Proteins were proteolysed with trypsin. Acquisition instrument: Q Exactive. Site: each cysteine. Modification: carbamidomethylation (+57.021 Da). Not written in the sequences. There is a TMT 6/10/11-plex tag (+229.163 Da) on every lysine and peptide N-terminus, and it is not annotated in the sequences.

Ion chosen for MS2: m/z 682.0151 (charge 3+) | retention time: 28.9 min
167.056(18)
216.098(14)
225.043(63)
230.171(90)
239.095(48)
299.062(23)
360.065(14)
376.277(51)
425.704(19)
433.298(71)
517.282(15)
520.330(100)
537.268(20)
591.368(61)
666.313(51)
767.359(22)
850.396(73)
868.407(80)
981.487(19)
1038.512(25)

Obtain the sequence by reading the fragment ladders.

Given a precursor m/z of 682.0151 and a charge of 3+, the neutral mass equals 2043.023 Da.

Take water plus a proton (19.018) as the start and read the y series from the C-terminus:
y1 376.277: +357.259 = K(+229.16)
y2 433.298: +57.021 = G
y3 520.330: +87.032 = S
y4 591.368: +71.038 = A
Last y -> MH+ (whole peptide): 1452.66 = residues left unassigned

Stepping through the b ions from the N-terminus, beginning from a proton (1.007):
b2 537.268: +536.261 = a gap (could be C(+57.02) + F, after taking off the terminal +229.16, in either order)
b3 666.313: +129.045 = E
b4 767.359: +101.046 = T
b5 868.407: +101.048 = T
b6 981.487: +113.080 = L/I
b7 1038.512: +57.025 = G

Given the precursor mass, the b ion at 1038.512 and the y ion at 591.368 break bonds that are 415.16 apart: residues left unassigned

From these steps alone: <536.261>ETTLG<415.16>ASGK. L = Leu or Ile.

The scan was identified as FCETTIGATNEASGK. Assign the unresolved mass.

- (tmt)-FC(cam): calculated 536.262, observed 536.261
- ATNE: calculated 415.170, observed 415.16
Whole peptide: calculated 2043.035 Da, measured 2043.023.

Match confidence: 99%
Marked peaks: internal TN = 216.10, whole tag = 230.17, y1 = 376.28, y2 = 433.30, y3 = 520.33, b2 = 537.27, y4 = 591.37, b3 = 666.31, b4 = 767.36, b5-H2O = 850.40, b5 = 868.41, b6 = 981.49, b7 = 1038.51